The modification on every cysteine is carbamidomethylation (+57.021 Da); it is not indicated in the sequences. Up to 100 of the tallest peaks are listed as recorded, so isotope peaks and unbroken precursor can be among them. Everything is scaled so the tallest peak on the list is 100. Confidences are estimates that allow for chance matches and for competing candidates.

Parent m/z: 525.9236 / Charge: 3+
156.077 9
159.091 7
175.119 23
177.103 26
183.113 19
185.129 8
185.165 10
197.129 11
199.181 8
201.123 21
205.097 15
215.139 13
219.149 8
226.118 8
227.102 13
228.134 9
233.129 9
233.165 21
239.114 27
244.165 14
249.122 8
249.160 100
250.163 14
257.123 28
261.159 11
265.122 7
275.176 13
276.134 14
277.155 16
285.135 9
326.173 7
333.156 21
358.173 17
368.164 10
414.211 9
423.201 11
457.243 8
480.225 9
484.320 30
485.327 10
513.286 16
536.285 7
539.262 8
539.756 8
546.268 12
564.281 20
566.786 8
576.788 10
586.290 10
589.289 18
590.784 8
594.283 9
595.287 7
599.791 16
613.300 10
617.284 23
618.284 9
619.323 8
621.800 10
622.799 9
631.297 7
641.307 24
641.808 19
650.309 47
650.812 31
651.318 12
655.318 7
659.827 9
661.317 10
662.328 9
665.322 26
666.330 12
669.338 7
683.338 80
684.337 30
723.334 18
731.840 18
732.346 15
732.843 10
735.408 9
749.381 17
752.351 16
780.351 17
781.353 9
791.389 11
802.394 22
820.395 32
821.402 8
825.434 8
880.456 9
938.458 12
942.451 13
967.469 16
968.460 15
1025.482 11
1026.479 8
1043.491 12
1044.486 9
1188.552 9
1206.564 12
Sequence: IYGFQFHPEVTHT
ID confidence: 0.99
Modified residues: none
Mass error: -1.8 ppm
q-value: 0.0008
Species: Aquifex aeolicus
Neutral mass: 1574.749 Da
Cleavage: one end was not made by the enzyme
Order taken from the database: F4-Q5, H12-T13
Annotated peaks: 239.114 y2-H2O; 249.160 a2; 250.163 a2 iso1; 257.123 y2; 277.155 b2; 326.173 internal-PEV; 333.156 internal-GFQ; 358.173 y3; 368.164 internal-YGF; 423.201 internal-FQF; 457.243 y4; 480.225 internal-GFQF; 539.262 y9-H2O 2+; 539.756 y9-NH3 2+; 564.281 internal-PEVTH; 586.290 y5; 621.800 y10 2+; 641.307 y11-H2O 2+; 641.808 y11-H2O 2+ iso1; 650.309 y11 2+; 650.812 y11 2+ iso1; 651.318 y11 2+ iso2; 665.322 y6-H2O; 666.330 y6-H2O iso1; 683.338 y6; 684.337 y6 iso1; 723.334 y12-NH3 2+; 731.840 y12 2+; 732.346 y12 2+ iso1; 732.843 y12 2+ iso2; 802.394 y7-H2O; 820.395 y7; 821.402 y7 iso1; 967.469 y8

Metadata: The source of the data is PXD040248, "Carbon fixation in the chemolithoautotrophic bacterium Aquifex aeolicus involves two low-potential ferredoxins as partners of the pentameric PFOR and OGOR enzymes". The sample was obtained from Aquifex aeolicus. Protease used: trypsin. The measurements used Q Exactive as the mass spectrometer and HCD for fragmentation.